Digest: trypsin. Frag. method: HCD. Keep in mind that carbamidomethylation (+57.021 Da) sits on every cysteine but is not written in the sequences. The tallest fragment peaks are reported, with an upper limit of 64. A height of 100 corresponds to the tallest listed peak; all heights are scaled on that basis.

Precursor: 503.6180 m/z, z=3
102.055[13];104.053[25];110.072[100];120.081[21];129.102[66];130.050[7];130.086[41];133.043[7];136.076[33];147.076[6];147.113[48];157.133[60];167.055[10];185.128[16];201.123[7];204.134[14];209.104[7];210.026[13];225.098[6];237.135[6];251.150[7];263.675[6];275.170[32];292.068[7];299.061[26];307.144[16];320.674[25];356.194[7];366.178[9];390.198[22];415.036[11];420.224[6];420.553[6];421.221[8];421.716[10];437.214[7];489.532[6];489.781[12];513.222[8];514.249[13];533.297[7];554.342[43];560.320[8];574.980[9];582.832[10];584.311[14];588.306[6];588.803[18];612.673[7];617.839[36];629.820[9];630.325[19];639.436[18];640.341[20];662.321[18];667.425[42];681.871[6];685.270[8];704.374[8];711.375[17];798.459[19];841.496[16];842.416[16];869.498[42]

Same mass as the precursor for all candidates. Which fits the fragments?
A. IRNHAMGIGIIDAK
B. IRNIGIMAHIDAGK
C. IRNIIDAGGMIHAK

Answer: B
Matched b and y ions: 2 for A, 17 for B and 2 for C.

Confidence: 99%
Interpreted peaks: imm(M) (104.053); imm(H) (110.072); y1-18 (129.102); y1-17 (130.086); y1 (147.113); y2 (204.134); int AH (209.104); int HI (251.150); y3 (275.170); y6(2+) (320.674); y7(2+) (356.194); int HID (366.178); y4 (390.198); y8(2+) (421.716); int AHID (437.214); b5 (554.342); b10(2+) (560.320); b11(2+) (617.839); y6 (640.341); b6 (667.425); b13(2+) (681.871); y7 (711.375); b7 (798.459); y8 (842.416); b8 (869.498)